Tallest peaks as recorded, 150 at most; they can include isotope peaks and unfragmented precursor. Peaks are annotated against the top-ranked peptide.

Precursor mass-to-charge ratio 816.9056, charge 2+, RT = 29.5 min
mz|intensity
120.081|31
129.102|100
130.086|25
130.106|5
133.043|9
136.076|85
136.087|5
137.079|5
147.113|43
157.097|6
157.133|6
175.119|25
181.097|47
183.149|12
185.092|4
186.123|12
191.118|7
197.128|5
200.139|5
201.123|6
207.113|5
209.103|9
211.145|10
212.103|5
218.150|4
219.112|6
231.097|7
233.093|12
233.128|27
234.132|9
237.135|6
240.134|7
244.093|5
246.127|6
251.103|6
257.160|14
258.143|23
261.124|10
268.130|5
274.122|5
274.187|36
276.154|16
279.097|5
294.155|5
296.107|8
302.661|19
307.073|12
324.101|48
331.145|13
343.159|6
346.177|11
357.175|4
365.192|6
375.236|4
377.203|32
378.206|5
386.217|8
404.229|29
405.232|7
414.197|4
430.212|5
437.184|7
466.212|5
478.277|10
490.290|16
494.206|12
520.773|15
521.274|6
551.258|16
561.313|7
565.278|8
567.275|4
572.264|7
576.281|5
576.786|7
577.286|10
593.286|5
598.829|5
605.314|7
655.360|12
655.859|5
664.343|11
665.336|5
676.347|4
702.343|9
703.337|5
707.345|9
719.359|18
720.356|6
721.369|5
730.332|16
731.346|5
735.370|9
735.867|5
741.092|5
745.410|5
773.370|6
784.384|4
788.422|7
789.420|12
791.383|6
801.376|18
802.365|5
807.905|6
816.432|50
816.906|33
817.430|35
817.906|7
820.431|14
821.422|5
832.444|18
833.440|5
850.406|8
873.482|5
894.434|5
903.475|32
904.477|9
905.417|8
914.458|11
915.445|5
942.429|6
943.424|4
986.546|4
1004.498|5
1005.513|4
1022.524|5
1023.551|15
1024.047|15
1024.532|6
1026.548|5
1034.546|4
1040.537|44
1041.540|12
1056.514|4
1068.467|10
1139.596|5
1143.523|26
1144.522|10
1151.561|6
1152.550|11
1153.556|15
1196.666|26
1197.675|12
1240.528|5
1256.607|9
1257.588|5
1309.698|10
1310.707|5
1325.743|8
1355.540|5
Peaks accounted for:
mz,ion
129.102,y1-H2O
136.076,Y immonium
324.101,b2
1040.537,y9
147.113,y1
816.906,prec^2+
903.475,y8
377.203,y3
1143.523,b10
130.086,y1-NH3
258.143,y2-H2O
719.359,y6
801.376,b7
832.444,y7
490.290,y4
730.332,b6
276.154,y2
520.773,y9^2+
331.145,C[+57.0215]LG internal
494.206,b4
655.360,y12^2+
1041.540,y9 13C
914.458,b8
1144.522,b10 13C
1309.698,y12
904.477,y8 13C
702.343,y6-NH3
735.370,y13^2+
209.103,HA internal
1256.607,b11
133.043,C(cam) immonium
565.278,a5
296.107,a2
231.097,TE internal
605.314,y5
437.184,b3
572.264,b10^2+
237.135,VH internal
521.274,y9^2+ 13C
720.356,y6 13C
807.905,prec-H2O^2+
157.097,GV internal
246.127,C[+57.0215]L-CO internal
343.159,IND internal
365.192,GVHA internal
735.867,y13^2+ 13C
137.079,Y immonium 13C
1139.596,y10
294.155,GVH internal
378.206,y3 13C
1022.524,y9-H2O
1310.707,y12 13C
130.106,y1-H2O 13C
833.440,y7 13C
593.286,b5
274.122,C[+57.0215]L internal
430.212,C[+57.0215]LGV internal
466.212,a4
655.859,y12^2+ 13C
414.197,AIND internal
Putative peptide: YC[+57.0215]LGVHAINDITEK
Confidence: 99%
Mods: carbamidomethylation on C2
Elemental formula: C71H113N19O23S
Precursor mass error: -0.7 ppm
Matched intensity: 50%
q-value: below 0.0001
Protein match: Estrogen regulated protein EP45 (serpin3Emu, A0A068YBJ6)

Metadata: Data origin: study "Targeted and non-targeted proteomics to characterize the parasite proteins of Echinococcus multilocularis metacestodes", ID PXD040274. Taxon: Echinococcus multilocularis. The sample: material: metacestode vesicle tissue; method: nanoLC C18, Q Exactive, data-dependent label-free. Digested with trypsin. Fragmented by HCD.